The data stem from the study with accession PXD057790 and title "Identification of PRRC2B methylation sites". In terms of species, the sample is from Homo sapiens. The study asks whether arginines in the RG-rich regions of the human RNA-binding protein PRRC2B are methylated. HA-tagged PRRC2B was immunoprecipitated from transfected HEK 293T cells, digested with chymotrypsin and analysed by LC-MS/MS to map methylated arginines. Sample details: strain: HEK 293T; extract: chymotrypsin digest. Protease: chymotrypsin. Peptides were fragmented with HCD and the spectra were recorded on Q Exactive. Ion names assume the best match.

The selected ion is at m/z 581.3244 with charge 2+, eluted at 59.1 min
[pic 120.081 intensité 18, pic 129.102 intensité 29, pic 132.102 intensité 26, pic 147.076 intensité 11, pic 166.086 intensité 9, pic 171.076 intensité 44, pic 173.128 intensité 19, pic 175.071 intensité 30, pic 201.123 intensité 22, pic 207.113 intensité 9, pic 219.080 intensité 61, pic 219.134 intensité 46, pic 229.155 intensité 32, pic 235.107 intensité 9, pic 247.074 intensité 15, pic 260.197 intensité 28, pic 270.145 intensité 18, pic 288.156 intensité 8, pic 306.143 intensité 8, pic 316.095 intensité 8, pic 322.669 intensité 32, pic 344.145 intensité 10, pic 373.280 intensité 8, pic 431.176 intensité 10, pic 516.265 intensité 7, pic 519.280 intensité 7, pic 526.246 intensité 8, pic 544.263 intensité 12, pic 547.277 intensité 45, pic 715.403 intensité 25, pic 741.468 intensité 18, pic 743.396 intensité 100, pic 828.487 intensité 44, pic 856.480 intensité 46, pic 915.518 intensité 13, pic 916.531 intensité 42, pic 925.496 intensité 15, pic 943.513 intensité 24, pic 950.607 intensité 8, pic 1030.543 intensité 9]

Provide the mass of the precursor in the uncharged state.
1160.634 Da, obtained as 2 × (m/z − 1.00728).

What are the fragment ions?
ion	m/z
immonium F	120.081
y1	132.102
int(SS-CO)	147.076
int(SS)	175.071
y2-H2O	201.123
y2	219.134
y3-H2O	288.156
b5++	322.669
a4	519.280
b4	547.277
a6	715.403
b6	743.396
a7	828.487
b7	856.480
a8	915.518
b8-H2O	925.496
b8	943.513
b9	1030.543

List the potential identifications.
RGWFPVISSL
Probability: 99%

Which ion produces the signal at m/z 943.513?
Identity of m/z 943.513: b8 - the first 8 residues (RGWFPVIS), charge 1+.

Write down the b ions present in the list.
b4, b5, b6, b7, b8 and b9.

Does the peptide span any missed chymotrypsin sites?
Yes; the enzyme missed 1, after W3.

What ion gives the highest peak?
At m/z 743.396: b6, corresponding to the first 6 residues (RGWFPV), charge 1+.